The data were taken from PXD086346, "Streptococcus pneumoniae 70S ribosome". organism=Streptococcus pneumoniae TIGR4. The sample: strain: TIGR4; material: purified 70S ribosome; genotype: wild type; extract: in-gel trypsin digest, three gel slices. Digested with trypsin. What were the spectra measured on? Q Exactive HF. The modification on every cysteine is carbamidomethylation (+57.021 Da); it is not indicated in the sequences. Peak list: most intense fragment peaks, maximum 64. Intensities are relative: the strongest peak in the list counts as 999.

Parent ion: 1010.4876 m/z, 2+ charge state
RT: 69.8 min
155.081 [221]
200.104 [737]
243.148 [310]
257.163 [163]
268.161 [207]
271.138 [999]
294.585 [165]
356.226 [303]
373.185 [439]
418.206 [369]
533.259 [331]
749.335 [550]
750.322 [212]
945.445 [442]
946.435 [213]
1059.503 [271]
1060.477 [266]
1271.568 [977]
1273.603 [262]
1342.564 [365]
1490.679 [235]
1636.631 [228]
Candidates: {"AGAAIFFAPDNPVSEEEQK": 0.90}
Modifications: none
Formula: C90H134N22O31
Theoretical neutral mass: 2018.9585 Da
Precursor error: +1.0 ppm
Matched intensity: 58%
Cleavages seen: 7 of 18
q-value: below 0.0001
Protein: endopeptidase La (SP_1967, A0A0H2URQ4)
Measured neutral mass: 2018.961 Da
Residues the ladder does not order: A1-A3, I5-A8, P9-D10, P12-V13, S14-E15, E16-K19
Peak annotations: 200.104 (b3+), 243.148 (a4+), 257.163 (y2-H2O+), 271.138 (b4+), 533.259 (y4+), 749.335 (y6+), 945.445 (y8+), 1059.503 (y9+), 1271.568 (y11+)